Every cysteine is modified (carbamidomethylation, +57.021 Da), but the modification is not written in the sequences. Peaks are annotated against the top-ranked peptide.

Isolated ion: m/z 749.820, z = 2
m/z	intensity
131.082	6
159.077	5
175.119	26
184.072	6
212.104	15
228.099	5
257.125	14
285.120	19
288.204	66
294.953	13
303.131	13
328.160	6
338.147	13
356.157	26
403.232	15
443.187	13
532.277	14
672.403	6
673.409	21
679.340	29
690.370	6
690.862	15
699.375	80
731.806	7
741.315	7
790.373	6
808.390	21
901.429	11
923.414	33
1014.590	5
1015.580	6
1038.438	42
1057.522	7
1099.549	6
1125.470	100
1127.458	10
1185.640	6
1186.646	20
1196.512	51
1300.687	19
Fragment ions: 175.12 -> y1+ | 288.20 -> y2+ | 403.23 -> y3+ | 532.28 -> y4+ | 679.34 -> y5+ | 808.39 -> y6+ | 923.41 -> y7+ | 1038.44 -> y8+ | 1125.47 -> y9+ | 1196.51 -> y10+ | 303.13 -> b4+ | 790.37 -> y6-H2O+ | 184.07 -> b3-H2O+ | 285.12 -> b4-H2O+ | 356.16 -> b5-H2O+ | 443.19 -> b6-H2O+ | 741.32 -> precursor-NH3++ | 131.08 -> internal GT-CO | 159.08 -> internal GT
Candidates:
- GSGTASDDEFEN(deam)LR | secure, 99%
Mods: deamidation on N12
Molecular formula: C60H91N17O28
Calculated monoisotopic mass: 1497.6219 Da
Share of listed intensity explained: 63%
Protein match: E3 ubiquitin-protein ligase HUWE1 (HUWE1, Q7Z6Z7)
Location: 1902-1915
Species: Homo sapiens
Observed mass: 1497.625 Da

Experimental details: In terms of species, the sample is from Homo sapiens. Digestion was done with trypsin. Ions fragmented via HCD.